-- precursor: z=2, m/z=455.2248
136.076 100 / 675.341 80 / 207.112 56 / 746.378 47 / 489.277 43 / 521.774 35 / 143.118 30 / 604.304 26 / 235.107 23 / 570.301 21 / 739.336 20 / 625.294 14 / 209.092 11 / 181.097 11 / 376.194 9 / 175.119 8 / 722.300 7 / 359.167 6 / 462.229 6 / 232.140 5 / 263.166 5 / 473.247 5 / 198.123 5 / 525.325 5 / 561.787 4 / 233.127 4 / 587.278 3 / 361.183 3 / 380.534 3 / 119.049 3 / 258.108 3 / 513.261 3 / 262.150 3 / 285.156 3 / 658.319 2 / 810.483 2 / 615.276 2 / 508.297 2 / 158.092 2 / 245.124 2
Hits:
* YAADINSR - 99%
PTMs: none; Elemental formula: C38H60N12O14; Theoretical neutral mass: 908.4352 Da; Mass error: -0.2 ppm; Matched intensity: 67%; Bond coverage: 7 of 7; Neutral mass: 908.435 Da; Order not shown by the fragments: none
Peaks accounted for:
136.076 100 [Imm-Y] / 675.341 80 [y_6] / 207.112 56 [a_2] / 746.378 47 [y_7] / 489.277 43 [y_4] / 521.774 35 [?] / 143.118 30 [?] / 604.304 26 [y_5] / 235.107 23 [b_2] / 570.301 21 [?] / 739.336 20 [?] / 625.294 14 [?] / 209.092 11 [?] / 181.097 11 [?] / 376.194 9 [y_3] / 175.119 8 [y_1] / 722.300 7 [?] / 359.167 6 [y_3-17] / 462.229 6 [?] / 232.140 5 [?] / 263.166 5 [?] / 473.247 5 [?] / 198.123 5 [?] / 525.325 5 [?] / 561.787 4 [?] / 233.127 4 [?] / 587.278 3 [y_5-17] / 361.183 3 [?] / 380.534 3 [?] / 119.049 3 [?] / 258.108 3 [AAD internal] / 513.261 3 [?] / 262.150 3 [y_2] / 285.156 3 [?] / 658.319 2 [y_6-17] / 810.483 2 [?] / 615.276 2 [?] / 508.297 2 [?] / 158.092 2 [y_1-17] / 245.124 2 [y_2-17]

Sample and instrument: Recorded for this sample: material: cells. The proteins were cleaved with trypsin. Acquisition instrument: Orbitrap Fusion Lumos.